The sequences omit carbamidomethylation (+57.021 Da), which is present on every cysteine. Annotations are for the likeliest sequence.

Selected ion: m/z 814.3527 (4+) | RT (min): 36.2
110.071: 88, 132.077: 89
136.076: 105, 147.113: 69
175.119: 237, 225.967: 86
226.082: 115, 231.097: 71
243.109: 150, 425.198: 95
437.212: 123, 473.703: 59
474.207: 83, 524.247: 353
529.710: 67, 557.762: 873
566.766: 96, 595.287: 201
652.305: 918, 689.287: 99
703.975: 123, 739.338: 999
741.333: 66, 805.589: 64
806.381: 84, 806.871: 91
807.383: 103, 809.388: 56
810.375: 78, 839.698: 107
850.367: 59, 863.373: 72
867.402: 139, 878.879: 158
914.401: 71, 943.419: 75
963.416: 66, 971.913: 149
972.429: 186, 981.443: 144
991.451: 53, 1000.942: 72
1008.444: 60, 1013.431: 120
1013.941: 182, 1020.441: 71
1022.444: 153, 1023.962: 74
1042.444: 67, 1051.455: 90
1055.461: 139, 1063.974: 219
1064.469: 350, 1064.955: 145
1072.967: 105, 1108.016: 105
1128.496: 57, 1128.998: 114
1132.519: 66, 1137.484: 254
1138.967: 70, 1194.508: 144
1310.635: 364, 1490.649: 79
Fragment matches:
* 110.071 = imm H
* 175.119 = y1
* 231.097 = internal TE
* 243.109 = internal NQ
* 425.198 = y8-H2O++
* 437.212 = y3
* 524.247 = y4
* 595.287 = y5
* 652.305 = y6
* 689.287 = b11++
* 739.338 = y7
* 850.367 = y8-NH3
* 867.402 = y8
* 878.879 = b14++
* 914.401 = b15++
* 963.416 = y9-H2O
* 971.913 = b16++
* 981.443 = y9
* 1013.431 = b17-H2O++
* 1013.941 = b17-NH3++
* 1020.441 = b8
* 1022.444 = b17++
* 1051.455 = y19-H2O++
* 1063.974 = b18-H2O++
* 1064.469 = b18-NH3++
* 1072.967 = b18++
* 1128.496 = b19-H2O++
* 1128.998 = b19-H2O++ 13C
* 1137.484 = b19++
* 1194.508 = b20++
* 1490.649 = b12
Rank 1: MTVAHM(ox)WFDNQIHEADTTENQSGASFDR
Match confidence: 65%
Close rivals: M(ox)TVAHMWFDNQIHEADTTENQSGASFDR (prob. 30%)
The site of the modification is ambiguous.
Measured neutral mass: 3253.382 Da

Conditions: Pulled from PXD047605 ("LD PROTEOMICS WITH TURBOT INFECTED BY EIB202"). The analysed material came from Scophthalmus maximus. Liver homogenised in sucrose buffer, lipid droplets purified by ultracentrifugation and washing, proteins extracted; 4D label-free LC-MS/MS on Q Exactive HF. The sample: material: liver lipid droplets; time: 48 hours post-injection; treatment: PBS injection (control). Digestion protease: trypsin. The mass spectrometer used was Q Exactive HF, with HCD as the fragmentation method.